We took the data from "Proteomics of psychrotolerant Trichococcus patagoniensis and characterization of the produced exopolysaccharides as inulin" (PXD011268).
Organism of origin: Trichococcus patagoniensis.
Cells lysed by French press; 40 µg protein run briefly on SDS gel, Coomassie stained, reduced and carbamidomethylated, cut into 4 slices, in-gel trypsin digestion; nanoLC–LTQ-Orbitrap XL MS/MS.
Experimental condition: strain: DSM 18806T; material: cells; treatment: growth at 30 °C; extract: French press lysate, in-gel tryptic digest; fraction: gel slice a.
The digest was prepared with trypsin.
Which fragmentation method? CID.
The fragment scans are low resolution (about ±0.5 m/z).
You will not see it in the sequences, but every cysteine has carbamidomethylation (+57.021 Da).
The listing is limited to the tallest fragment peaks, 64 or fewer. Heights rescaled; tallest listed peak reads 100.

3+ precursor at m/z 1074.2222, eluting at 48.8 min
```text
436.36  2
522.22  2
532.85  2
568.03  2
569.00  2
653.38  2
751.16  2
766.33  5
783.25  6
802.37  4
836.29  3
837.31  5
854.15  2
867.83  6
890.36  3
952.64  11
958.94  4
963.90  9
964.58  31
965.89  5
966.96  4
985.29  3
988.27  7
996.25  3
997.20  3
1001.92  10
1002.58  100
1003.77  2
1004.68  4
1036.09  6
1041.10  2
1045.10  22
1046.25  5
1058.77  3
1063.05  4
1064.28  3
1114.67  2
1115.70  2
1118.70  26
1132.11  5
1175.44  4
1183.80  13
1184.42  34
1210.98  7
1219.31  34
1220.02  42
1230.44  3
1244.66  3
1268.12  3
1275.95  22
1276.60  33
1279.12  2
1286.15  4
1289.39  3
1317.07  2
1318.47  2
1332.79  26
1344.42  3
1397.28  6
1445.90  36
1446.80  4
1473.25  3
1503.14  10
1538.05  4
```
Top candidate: DTNPELLAMFNAGLANLKENGKYQAIQEK
Confidence in the match: 0.99
Calculated monoisotopic mass: 3219.6234 Da
Precursor error: +6.6 ppm
Matched intensity: 64%
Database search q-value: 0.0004
Protein: Amino acid ABC transporter substrate-binding protein (PAAT family) /amino acid ABC transporter membrane protein (PAAT family) (C8U37_12315, A0A2T5IBW2)
Residues: 226-254
Organism: Trichococcus patagoniensis
Fragment assignments: 1002.58 y27+++, 1220.02 y22++, 1445.90 y26++, 1184.42 y21++, 1276.60 y23++, 964.58 y26+++, 1332.79 y24++, 1118.70 y20++, 1045.10 y19++, 952.64 y17++, 1503.14 y27++, 988.27 y18++, 783.25 b7, 1397.28 y25++, 766.33 b7-NH3, 1538.05 b28++, 1473.25 b27++